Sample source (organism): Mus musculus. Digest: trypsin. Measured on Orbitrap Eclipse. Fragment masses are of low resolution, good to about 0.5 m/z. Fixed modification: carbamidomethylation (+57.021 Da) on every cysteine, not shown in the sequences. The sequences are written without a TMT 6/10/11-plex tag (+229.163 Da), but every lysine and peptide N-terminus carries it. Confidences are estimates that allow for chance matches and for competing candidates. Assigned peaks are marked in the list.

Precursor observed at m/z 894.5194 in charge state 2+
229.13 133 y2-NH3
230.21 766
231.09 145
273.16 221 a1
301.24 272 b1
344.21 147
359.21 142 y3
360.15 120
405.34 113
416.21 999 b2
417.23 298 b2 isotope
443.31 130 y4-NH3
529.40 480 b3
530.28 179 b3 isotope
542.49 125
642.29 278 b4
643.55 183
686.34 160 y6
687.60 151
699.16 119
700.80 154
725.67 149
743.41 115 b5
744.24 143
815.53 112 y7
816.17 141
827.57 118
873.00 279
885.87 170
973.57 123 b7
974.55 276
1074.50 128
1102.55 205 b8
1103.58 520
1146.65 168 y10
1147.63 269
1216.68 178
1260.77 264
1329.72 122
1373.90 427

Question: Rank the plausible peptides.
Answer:
1. ADLLTTEEILTLAR (confident, 99%)

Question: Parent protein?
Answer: Molybdenum cofactor biosynthesis protein 1 (Mocs1, Q5RKZ7), residues 99 to 112.